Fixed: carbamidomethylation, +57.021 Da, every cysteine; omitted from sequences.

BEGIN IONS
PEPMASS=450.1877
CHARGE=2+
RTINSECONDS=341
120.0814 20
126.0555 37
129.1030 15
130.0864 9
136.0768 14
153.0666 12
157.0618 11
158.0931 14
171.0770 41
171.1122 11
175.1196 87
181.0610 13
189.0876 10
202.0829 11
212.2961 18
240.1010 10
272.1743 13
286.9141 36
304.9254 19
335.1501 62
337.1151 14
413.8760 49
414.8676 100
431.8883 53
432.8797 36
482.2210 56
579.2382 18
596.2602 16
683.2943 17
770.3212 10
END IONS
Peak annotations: {"y1+": 175.1196, "y2+": 335.1501, "y3+": 482.2210, "y4+": 596.2602, "y5+": 683.2943, "y6+": 770.3212, "y1-NH3+": 158.0931, "y4-NH3+": 579.2382, "a2+": 189.0876, "imm. F": 120.0814}
Rank 1: ESSNFCR (confidence 99%)
Chemical formula: C35H54N12O14S; Calculated monoisotopic mass: 898.3603 Da; Precursor error: +0.6 ppm; Protein: Scleritin (I1VRM5); Residues the ladder does not order: none

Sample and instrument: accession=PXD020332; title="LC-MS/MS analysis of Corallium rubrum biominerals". The origin of the sample is Corallium rubrum. The study characterises the proteins of the organic matrix of the two calcite biominerals of the Mediterranean red coral, the axial skeleton and the sclerites, to understand octocoral biomineralization and its evolution. Pooled axial skeleton and sclerite material was decalcified and split into acid-soluble and acid-insoluble organic matrix fractions, each analysed once by LC-MS/MS. Experimental condition: material: sclerites; extract: insoluble organic matrix (acetic acid insoluble); setting: aquarium-cultured colonies, 18 °C seawater. Digestion of the proteins employed trypsin. Recorded on Q Exactive HF.